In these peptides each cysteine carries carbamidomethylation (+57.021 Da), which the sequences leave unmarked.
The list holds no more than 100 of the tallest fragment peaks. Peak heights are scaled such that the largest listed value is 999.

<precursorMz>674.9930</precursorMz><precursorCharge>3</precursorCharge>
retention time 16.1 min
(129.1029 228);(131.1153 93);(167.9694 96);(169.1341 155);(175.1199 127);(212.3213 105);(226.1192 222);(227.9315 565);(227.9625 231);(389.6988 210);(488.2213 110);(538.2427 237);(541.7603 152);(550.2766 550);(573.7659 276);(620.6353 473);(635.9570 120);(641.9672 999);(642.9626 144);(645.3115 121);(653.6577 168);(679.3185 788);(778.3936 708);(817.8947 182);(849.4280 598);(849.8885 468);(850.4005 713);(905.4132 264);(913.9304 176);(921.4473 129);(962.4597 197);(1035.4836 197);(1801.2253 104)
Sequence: VPQSTKAEM(+15.99)DAAVESCKR - confident
Mods: oxidation on M9; Bonds covered: 9 of 17; Organism: Mus musculus; Precursor neutral mass: 2021.957 Da; Order not fixed by the main ion series: S4-M9, D10-A11, S15-K17
Labelled peaks: 641.9672: y17^3 | 679.3185: y5 | 778.3936: y6 | 849.4280: y7 | 550.2766: y4 | 849.8885: y15^2 | 905.4132: y16-NH3^2 | 226.1192: int(PQ) | 389.6988: y6^2 | 1035.4836: y9 | 962.4597: y17^2 | 817.8947: y15-CH4SO^2 | 913.9304: y16^2 | 653.6577: parent-CH4SO^3 | 169.1341: a2 | 175.1199: y1

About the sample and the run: The study covers Mus musculus and Heterocephalus glaber. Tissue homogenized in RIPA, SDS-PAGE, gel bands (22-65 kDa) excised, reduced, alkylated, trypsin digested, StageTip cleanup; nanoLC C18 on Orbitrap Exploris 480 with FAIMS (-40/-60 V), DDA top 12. The sample: extract: in-gel tryptic digest. Protease: trypsin. Fragment spectra were generated by HCD and measured on Orbitrap Exploris 480.